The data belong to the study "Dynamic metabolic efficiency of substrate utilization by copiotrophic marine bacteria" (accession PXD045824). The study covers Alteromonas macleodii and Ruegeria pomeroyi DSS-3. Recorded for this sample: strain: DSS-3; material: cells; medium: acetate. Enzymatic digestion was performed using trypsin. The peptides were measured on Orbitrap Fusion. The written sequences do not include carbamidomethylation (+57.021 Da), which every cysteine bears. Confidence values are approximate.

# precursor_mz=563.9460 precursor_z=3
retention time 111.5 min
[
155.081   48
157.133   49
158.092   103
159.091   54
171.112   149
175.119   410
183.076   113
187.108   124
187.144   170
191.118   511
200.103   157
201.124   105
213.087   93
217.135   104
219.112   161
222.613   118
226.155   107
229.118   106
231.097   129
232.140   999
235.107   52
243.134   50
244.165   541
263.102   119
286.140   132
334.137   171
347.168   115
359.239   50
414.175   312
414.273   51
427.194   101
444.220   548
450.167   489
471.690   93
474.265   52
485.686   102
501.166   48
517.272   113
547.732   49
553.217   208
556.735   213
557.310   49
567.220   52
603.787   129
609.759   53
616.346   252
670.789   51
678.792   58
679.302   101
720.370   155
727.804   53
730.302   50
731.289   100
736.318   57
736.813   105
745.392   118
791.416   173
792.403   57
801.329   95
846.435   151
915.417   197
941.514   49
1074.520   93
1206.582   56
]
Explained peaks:
m/z 244.165: y2
m/z 414.273: y4
m/z 616.346: y6
m/z 745.392: y7
m/z 846.435: y8
m/z 200.103: b2
m/z 731.289: b7
m/z 226.155: y2-H2O
m/z 941.514: y9-H2O
m/z 183.076: b2-NH3
Possible sequences:
1) AQEEMAALTEAMGLPK - highly likely, 90%
Modifications: none
Calculated mass: 1688.8113 Da
Mass error: +2.9 ppm
Backbone bonds with an ion: 7 of 15
Protein: Nucleoid-associated protein SPO3570 (SPO3570, Q5LMJ3)
Residues: 93-108
Protein's organism: Ruegeria pomeroyi
Neutral mass: 1688.816 Da
Order not shown by the fragments: A1-Q2, E3-A7, A11-M12, G13-L14, P15-K16